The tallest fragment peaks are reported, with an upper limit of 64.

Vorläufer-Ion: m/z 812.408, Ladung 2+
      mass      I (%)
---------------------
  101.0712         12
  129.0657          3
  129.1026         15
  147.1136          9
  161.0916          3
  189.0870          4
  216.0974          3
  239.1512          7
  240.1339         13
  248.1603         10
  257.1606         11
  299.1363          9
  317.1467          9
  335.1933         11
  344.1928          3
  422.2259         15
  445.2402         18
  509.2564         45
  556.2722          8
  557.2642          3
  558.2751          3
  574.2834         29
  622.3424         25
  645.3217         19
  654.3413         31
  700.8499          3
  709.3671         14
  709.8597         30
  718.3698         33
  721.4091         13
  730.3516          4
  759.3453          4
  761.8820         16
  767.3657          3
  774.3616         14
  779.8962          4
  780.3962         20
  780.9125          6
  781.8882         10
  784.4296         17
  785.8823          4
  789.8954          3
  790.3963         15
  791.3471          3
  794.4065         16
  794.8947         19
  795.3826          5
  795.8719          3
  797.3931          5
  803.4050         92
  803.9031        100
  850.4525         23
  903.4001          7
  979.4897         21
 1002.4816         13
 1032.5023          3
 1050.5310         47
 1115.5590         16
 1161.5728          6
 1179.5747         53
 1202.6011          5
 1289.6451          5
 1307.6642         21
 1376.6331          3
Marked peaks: 101.0712 [immonium Q], 129.1026 [y1-H2O], 147.1136 [y1], 161.0916 [a2], 189.0870 [b2], 216.0974 [int SQ], 248.1603 [y2], 257.1606 [int QK], 299.1363 [b3-H2O], 317.1467 [b3], 335.1933 [y3], 344.1928 [int SQK], 422.2259 [y4], 445.2402 [b4], 509.2564 [y5], 556.2722 [b5-H2O], 557.2642 [b5-NH3], 558.2751 [b10^2], 574.2834 [b5], 622.3424 [y6], 645.3217 [b6], 654.3413 [y12^2], 709.3671 [y13-H2O^2], 709.8597 [y13-NH3^2], 718.3698 [y13^2], 721.4091 [y7], 730.3516 [b14-H2O^2], 761.8820 [y14^2], 774.3616 [b7], 803.4050 [precursor-H2O^2], 803.9031 [precursor-NH3^2], 850.4525 [y8], 903.4001 [b8], 979.4897 [y9], 1002.4816 [b9], 1050.5310 [y10], 1115.5590 [b10], 1161.5728 [y11-H2O], 1179.5747 [y11], 1202.6011 [b11], 1307.6642 [y12]
Proposed peptides: {"TSQKEAEEVISSSTK": "high"}
PTMs: none
Intensity explained: 83%
Bonds covered: 14 of 14
Observed mass: 1622.801 Da
Order taken from the database: none

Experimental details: Sample details: run type: standard. Note that fragmentation was by HCD. These are synthetic peptides, not a digest.